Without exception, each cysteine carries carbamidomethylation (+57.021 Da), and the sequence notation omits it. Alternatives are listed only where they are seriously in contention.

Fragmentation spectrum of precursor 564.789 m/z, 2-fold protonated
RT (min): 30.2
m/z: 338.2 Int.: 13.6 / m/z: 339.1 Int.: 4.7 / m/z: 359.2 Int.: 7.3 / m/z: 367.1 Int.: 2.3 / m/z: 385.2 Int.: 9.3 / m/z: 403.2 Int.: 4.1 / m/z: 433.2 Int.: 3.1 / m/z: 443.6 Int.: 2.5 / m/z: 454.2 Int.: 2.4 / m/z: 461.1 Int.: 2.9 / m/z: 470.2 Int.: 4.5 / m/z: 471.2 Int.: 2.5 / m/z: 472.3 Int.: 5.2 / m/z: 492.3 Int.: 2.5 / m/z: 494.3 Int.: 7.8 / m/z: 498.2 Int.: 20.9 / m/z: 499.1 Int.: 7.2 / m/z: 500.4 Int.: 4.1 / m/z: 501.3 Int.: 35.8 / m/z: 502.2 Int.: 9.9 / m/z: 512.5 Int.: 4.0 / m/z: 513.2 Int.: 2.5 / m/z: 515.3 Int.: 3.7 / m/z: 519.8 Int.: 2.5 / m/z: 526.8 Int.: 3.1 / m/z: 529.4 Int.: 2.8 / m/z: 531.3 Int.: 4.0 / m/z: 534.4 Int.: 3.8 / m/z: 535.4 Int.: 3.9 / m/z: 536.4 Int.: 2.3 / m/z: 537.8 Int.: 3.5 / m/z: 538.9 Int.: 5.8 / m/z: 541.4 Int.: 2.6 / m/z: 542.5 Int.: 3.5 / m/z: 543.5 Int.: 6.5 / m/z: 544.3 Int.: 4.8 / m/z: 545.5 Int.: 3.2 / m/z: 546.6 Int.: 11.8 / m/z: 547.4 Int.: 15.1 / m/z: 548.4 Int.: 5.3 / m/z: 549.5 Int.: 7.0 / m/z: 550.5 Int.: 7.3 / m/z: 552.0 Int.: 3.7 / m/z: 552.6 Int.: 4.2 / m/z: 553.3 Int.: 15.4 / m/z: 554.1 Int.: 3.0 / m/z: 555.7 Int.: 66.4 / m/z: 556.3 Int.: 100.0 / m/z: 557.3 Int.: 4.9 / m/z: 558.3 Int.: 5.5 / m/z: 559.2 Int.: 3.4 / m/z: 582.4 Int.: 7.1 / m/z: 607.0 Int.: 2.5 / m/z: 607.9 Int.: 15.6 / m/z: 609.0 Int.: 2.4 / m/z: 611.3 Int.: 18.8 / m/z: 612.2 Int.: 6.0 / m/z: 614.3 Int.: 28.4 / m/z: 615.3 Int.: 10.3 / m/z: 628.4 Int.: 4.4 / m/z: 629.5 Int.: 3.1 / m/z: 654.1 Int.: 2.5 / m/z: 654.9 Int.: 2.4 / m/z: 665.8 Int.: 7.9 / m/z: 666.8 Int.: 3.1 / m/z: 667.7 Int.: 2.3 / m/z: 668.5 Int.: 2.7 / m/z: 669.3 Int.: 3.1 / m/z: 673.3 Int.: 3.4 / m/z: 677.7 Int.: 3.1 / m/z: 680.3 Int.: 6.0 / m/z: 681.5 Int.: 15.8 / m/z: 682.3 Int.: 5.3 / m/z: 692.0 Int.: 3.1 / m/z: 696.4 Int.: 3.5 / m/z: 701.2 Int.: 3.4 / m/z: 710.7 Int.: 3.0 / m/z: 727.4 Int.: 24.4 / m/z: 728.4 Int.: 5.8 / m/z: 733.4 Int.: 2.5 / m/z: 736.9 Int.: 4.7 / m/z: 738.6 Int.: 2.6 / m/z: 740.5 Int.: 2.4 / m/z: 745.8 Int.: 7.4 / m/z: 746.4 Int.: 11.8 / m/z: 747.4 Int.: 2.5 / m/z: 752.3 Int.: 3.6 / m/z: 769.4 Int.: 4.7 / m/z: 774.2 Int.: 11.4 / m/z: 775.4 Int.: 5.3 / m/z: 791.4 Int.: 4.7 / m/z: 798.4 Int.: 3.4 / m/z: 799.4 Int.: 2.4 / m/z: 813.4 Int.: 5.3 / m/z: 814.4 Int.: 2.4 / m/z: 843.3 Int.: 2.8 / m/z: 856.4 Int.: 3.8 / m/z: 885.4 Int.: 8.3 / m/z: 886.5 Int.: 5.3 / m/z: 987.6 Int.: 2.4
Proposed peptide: QDSALLYYR
Match confidence: confident
Other possibilities: none close
Modified residues: none
Chemical formula: C51H77N13O16
Calculated mass: 1127.5611 Da
Share of listed intensity explained: 42%
Bonds covered: 6 of 8
Protein match: Laminin subunit alpha-5 (LAMA5, O15230)
Residues: 3157-3165
Protein's organism: Homo sapiens
Measured neutral mass: 1127.563 Da
Peptide ends: one end was not made by the enzyme
Assigned peaks: precursor-H2O 2+ (556.3), y3 (501.3), y4 (614.3), y5 (727.4), b5-NH3 (498.2), b6-NH3 (611.3), y2 (338.2), y4 13C (615.3), y3 13C (502.2), b4-NH3 (385.2), y7 (885.4), b5-NH3 13C (499.1), b6-NH3 13C (612.2), y5 13C (728.4), y7 13C (886.5), b7 (791.4), b6 (628.4), b5 (515.3), y6 (798.4)

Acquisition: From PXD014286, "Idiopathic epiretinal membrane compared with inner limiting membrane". Taxonomy: Homo sapiens. Sample conditions: material: epiretinal membrane; clinical group: idiopathic epiretinal membrane. The enzyme used for digestion was trypsin. The spectra come from Orbitrap Fusion, and fragmentation was by CID. Fragment m/z values are accurate only to about 0.5.